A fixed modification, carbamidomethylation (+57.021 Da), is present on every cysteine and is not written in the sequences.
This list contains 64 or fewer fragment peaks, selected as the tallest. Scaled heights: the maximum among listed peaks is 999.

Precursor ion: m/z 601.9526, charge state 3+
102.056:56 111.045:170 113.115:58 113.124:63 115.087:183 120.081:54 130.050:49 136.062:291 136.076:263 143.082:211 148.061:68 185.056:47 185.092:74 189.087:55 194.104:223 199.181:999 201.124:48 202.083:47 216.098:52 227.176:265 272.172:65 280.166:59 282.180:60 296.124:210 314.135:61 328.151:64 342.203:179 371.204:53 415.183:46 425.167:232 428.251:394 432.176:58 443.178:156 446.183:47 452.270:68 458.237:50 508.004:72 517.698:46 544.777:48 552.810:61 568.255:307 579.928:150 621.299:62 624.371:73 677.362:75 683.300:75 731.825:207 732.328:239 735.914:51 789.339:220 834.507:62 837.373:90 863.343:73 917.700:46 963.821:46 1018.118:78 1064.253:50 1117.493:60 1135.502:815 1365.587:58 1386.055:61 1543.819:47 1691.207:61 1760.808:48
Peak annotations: 102.06 = imm(E), 136.08 = imm(Y), 185.09 = int. PS, 199.18 = a2, 202.08 = int. SN, 227.18 = b2, 296.12 = int. DPT-18, 314.14 = int. DPT, 328.15 = int. PTE, 342.20 = b3, 371.20 = y3, 415.18 = int. TEPS, 443.18 = int. DPTE, 458.24 = y4, 568.26 = y10^2, 621.30 = y5, 683.30 = y12^2, 731.83 = y13^2, 732.33 = y6-18, 789.34 = y14^2, 837.37 = y7, 1117.49 = y10-18, 1135.50 = y10, 1365.59 = y12
Peptide matches:
- LIDPTEPSNSEYSHSK: firm, 99%
Elemental formula: C77H118N20O30
Calculated mass: 1802.8323 Da
Precursor error: +2.0 ppm
Backbone bonds with an ion: 8 of 15
Protein match: BRISC complex subunit Abraxas 2 (ABRAXAS2, Q15018)
Residues: 380-395
Species: Homo sapiens
Order taken from the database: T5-E6, P7-N9, S10-E11, H14-K16

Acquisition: Sample origin: Homo sapiens. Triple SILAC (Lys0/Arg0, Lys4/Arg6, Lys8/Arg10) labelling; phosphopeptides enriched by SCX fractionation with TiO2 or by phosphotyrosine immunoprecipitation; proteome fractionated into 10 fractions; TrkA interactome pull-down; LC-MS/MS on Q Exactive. Experimental condition: strain: SH-SY5Y; material: cells; genotype: tetracycline-inducible TrkA expression, induced; treatment: NGF with and without cycloheximide, unstimulated control (SILAC mix); method: Q Exactive, triple SILAC labelling; extract: phosphopeptides, SCX fractionation and TiO2 enrichment; silac time points: 0 min, 120 min, 120 min with cycloheximide; fraction: SCX S01. Fragmented by HCD.